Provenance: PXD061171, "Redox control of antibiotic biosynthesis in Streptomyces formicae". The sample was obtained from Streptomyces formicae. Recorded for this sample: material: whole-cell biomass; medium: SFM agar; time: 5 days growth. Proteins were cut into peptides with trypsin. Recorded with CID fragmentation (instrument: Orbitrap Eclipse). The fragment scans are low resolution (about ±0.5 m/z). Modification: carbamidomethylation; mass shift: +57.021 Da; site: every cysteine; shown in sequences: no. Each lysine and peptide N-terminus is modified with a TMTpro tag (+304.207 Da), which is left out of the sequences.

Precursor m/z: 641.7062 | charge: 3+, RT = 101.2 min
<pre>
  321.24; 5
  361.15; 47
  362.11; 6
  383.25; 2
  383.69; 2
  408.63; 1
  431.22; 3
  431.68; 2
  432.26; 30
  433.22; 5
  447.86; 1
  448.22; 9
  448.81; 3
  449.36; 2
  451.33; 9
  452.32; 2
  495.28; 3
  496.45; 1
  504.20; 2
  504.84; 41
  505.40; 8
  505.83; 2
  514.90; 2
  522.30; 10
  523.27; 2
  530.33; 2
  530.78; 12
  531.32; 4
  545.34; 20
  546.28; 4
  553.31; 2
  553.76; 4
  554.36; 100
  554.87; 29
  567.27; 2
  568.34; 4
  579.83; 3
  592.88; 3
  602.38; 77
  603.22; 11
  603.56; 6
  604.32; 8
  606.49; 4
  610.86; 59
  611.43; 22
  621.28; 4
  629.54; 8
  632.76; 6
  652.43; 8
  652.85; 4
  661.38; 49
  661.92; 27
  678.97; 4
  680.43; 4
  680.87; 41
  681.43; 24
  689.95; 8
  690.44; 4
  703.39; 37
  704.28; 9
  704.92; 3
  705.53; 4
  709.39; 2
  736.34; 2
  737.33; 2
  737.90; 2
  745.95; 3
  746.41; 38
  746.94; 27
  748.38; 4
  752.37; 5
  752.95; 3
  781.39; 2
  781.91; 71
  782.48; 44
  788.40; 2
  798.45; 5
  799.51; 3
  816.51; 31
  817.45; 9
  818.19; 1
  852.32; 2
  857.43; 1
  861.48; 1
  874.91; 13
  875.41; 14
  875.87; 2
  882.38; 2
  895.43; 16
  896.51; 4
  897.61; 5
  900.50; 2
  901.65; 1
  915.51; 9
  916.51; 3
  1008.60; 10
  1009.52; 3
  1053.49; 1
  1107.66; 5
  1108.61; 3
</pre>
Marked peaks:
y(2)	361.15
y(2) 13C	362.11
y(3)	432.26
y(3) 13C	433.22
b(6)^2	448.22
b(7)^2	504.84
y(4)	545.34
y(4) 13C	546.28
b(8)^2	554.36
y(5)	602.38
y(5) 13C	603.22
b(9)^2	610.86
b(3)	652.43
b(10)^2	661.38
b(11)-H2O^2	680.87
b(11)^2	689.95
y(6)	703.39
y(6) 13C	704.28
b(12)^2	746.41
b(13)^2	781.91
y(7)	816.51
y(7) 13C	817.45
b(14)^2	875.41
b(6)	895.43
b(6) 13C	896.51
y(8)	915.51
y(8) 13C	916.51
b(7)	1008.60
b(7) 13C	1009.52
b(8)	1107.66
b(8) 13C	1108.61
Peptide: YLAGGELVLTGLAWR (0.99)
PTMs: only the fixed ones
Elemental formula: C84[13C]7H144N20[15N]2O23
Monoisotopic mass: 1922.0950 Da
Intensity explained: 66%
Bond coverage: 10 of 14
Species: Streptomyces formicae